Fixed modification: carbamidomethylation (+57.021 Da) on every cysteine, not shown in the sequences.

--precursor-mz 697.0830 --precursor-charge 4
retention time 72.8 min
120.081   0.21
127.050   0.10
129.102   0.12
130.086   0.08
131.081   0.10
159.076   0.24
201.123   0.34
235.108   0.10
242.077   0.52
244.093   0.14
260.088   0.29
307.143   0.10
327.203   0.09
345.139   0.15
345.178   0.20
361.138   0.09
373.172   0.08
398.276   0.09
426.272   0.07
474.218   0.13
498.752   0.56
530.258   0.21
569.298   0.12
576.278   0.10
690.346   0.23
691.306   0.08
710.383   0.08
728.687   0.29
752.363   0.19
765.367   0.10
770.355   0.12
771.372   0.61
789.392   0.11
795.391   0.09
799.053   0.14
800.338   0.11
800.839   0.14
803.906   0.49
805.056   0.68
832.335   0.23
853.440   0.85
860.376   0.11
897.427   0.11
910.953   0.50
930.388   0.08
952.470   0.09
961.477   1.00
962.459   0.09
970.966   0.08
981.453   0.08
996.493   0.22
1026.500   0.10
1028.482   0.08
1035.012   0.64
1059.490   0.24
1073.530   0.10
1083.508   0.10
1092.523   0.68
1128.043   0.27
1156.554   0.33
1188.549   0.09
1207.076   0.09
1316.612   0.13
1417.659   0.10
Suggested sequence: GSDITGADFTDVPLREDQREYLCK
Reliability: 99%
Chemical formula: C118H185N33O43S; Mass error: +0.2 ppm; Explained intensity: 75%; Cleavages seen: 12 of 23; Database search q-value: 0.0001; Protein match: Thylakoid lumenal 15 kDa protein 1, chloroplastic (KIW84_053625, A0A9D4WT81); Taxon: Pisum sativum; Neutral mass: 2784.303 Da; Order taken from the database: G1-D3, P13-D17, Q18-L22, C23-K24
Fragment matches: y2 = 307.143 | y7 = 996.493 | y7++ = 498.752 | y12++ = 803.906 | y13++ = 853.440 | y13+++ = 569.298 | y14++ = 910.953 | y15++ = 961.477 | y16++ = 1035.012 | y16+++ = 690.346 | y17++ = 1092.523 | y17+++ = 728.687 | y18++ = 1128.043 | y18+++ = 752.363 | y19++ = 1156.554 | y19+++ = 771.372 | y20++ = 1207.076 | y20+++ = 805.056 | b3 = 260.088 | b4 = 373.172 | b5 = 474.218 | y1-H2O = 129.102 | y1-NH3 = 130.086 | y12-NH3++ = 795.391 | y15-H2O++ = 952.470 | y16-NH3++ = 1026.500 | b2-H2O = 127.050 | b3-H2O = 242.077 | a4 = 345.178 | int TG-CO = 131.081 | int TG = 159.076 | int DQ = 244.093 | int TGAD = 345.139 | imm(F) = 120.081

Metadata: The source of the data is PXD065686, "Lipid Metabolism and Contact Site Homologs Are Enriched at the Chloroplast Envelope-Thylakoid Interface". Biological source: Lathyrus oleraceus. Sample conditions: material: chloroplast membrane fraction; extract: sucrose gradient membrane fraction, in-gel tryptic digest. Enzyme used for proteolysis: trypsin. MS instrument: Orbitrap Eclipse.